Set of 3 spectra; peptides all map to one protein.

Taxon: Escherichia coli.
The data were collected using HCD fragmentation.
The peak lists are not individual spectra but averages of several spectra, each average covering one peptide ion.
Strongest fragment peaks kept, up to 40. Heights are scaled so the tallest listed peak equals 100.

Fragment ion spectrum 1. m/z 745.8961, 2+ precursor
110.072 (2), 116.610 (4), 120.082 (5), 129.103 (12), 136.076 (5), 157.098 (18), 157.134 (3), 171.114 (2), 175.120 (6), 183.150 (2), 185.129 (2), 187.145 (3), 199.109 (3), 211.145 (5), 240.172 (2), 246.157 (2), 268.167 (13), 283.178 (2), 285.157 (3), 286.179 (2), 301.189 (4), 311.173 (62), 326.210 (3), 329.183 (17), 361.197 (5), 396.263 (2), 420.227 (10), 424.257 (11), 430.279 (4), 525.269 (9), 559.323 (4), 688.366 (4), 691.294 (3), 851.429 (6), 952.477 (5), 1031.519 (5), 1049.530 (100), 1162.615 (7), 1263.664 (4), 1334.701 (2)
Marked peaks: 129.10 = a1; 136.08 = imm Y; 157.10 = b1; 157.13 = internal AI-CO; 171.11 = internal PT-CO; 175.12 = y1; 183.15 = internal LP-CO; 185.13 = internal AI; 199.11 = internal PT; 211.15 = internal LP; 246.16 = y2; 268.17 = internal ATL-H2O; 286.18 = internal ATL; 301.19 = a3; 311.17 = b3-H2O; 329.18 = b3; 424.26 = b4-H2O; 430.28 = y4; 525.27 = y9^2; 559.32 = y5; 688.37 = y6; 691.29 = internal PTYEEA; 851.43 = y7; 952.48 = y8; 1031.52 = y9-H2O; 1049.53 = y9; 1162.62 = y10; 1263.66 = y11; 1334.70 = y12
Best candidate: [Carbamyl]-LATLPTYEEAIAR
Estimated probability: 0.99
Other contenders: none

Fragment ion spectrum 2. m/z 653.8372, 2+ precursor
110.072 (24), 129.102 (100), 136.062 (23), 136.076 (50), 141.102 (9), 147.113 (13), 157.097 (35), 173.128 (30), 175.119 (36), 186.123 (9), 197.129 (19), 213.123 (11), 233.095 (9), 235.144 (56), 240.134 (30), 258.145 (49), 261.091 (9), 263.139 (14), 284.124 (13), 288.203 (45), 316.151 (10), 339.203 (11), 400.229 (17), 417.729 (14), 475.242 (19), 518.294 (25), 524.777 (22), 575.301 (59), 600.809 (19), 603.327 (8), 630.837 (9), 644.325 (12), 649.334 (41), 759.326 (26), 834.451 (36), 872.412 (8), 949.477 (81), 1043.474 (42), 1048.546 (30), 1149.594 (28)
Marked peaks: 129.10 = a2; 157.10 = b2; 175.12 = y1; 240.13 = b3-H2O; 258.15 = b3; 288.20 = y2; 316.15 = internal TVD; 339.20 = b4-H2O; 518.29 = y4; 649.33 = y5; 872.41 = b8-H2O
Best candidate: GVTVDK[Carboxymethyl]MTELR
Estimated probability: 0.99
Other contenders: none

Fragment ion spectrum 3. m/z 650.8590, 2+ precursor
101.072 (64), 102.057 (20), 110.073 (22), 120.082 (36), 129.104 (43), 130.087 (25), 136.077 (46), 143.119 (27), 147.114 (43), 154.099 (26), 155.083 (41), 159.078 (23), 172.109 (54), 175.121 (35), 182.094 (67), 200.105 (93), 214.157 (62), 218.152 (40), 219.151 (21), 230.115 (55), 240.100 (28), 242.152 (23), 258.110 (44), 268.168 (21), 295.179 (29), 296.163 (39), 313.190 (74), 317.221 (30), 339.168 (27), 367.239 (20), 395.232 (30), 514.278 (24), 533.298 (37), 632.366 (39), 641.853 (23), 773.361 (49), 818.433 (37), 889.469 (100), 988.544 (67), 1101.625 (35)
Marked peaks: 101.07 = a1; 102.06 = imm E; 129.10 = y1-H2O; 130.09 = y1-NH3; 147.11 = y1; 172.11 = a2; 182.09 = b2-H2O; 200.11 = b2; 218.15 = y2; 230.12 = internal AE[Carbamidomethyl]-CO; 240.10 = internal AE[Carbamidomethyl]-H2O; 258.11 = internal AE[Carbamidomethyl]; 295.18 = b3-H2O; 296.16 = b3-NH3; 313.19 = b3; 317.22 = y3; 395.23 = b4-NH3; 533.30 = y5; 632.37 = y6; 641.85 = parent-H2O^2; 818.43 = y7; 889.47 = y8; 988.54 = y9; 1101.63 = y10
Best candidate: QAIVAE[Carbamidomethyl]VSEVAK
Estimated probability: 0.99
Other contenders: none

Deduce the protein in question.
Large ribosomal subunit protein uL10 (rplJ, P0A7J3).

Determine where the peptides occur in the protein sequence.
QAIVAEVSEVAK (9-20), GVTVDKMTELR (32-42), LATLPTYEEAIAR (126-138).

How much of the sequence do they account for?
22% of the protein: 36 of 165 residues.